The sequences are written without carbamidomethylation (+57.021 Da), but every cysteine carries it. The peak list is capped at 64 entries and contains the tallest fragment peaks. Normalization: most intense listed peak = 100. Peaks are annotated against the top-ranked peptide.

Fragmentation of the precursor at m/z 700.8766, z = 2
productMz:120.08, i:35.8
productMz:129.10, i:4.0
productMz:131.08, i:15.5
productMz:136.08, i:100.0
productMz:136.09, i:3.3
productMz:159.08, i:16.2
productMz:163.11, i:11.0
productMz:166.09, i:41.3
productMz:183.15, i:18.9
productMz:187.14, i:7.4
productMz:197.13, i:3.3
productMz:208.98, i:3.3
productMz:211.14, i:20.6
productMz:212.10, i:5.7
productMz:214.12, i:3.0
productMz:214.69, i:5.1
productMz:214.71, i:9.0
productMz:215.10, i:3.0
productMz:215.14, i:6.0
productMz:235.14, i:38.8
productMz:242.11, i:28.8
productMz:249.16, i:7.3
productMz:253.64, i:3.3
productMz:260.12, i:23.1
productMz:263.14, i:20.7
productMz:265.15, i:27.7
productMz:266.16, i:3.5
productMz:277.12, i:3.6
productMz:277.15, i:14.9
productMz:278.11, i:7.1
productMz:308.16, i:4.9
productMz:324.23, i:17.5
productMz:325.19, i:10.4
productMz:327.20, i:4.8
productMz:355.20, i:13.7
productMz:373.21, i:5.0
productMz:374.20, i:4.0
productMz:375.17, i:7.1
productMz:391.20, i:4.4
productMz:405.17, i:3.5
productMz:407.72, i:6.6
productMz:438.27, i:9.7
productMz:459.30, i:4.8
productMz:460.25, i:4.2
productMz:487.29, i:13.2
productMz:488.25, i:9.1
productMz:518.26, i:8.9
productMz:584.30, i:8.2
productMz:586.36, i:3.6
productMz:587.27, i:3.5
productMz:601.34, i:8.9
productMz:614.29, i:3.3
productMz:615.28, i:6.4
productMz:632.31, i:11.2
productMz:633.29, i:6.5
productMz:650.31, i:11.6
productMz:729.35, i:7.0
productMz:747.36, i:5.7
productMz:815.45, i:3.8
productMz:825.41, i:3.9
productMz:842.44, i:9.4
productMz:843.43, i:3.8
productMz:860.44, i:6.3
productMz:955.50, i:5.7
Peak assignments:
m/z 120.08: imm. F
m/z 131.08: a2
m/z 136.08: imm. Y
m/z 159.08: b2
m/z 166.09: y1
m/z 183.15: internal PI-CO
m/z 187.14: internal TI-CO
m/z 197.13: internal TI-H2O
m/z 211.14: internal PI
m/z 212.10: internal NP
m/z 215.14: internal TI
m/z 235.14: internal YV-CO
m/z 242.11: b3-H2O
m/z 249.16: internal IY-CO
m/z 260.12: b3
m/z 263.14: internal YV
m/z 265.15: y2
m/z 277.15: internal IY
m/z 278.11: internal YN
m/z 324.23: internal PII
m/z 325.19: internal NPI
m/z 355.20: b4-H2O
m/z 373.21: b4
m/z 375.17: internal YNP
m/z 391.20: internal IYN
m/z 438.27: internal NPII
m/z 487.29: internal PIIY
m/z 488.25: internal IYNP
m/z 518.26: b5-H2O
m/z 586.36: internal PIIYV
m/z 632.31: b6-H2O
m/z 633.29: b6-NH3
m/z 650.31: b6
m/z 729.35: b7-H2O
m/z 747.36: b7
m/z 842.44: b8-H2O
m/z 843.43: b8-NH3
m/z 860.44: b8
Call: SATIYNPIIYVF - 0.99
Calculated monoisotopic mass: 1399.7388 Da; Share of listed intensity explained: 82%; Bond coverage: 8 of 11; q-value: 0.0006

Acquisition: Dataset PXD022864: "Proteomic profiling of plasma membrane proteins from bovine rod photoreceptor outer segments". Species in the dataset: Bos taurus and Mus musculus. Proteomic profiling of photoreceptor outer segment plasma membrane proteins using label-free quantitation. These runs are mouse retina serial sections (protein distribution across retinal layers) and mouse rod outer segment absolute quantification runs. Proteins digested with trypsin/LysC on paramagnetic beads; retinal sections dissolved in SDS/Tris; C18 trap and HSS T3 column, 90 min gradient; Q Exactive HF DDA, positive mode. Recorded for this sample: material: retina serial section; section number: 3. The peptides come from proteins digested with trypsin. Recorded with HCD fragmentation (instrument: Q Exactive HF).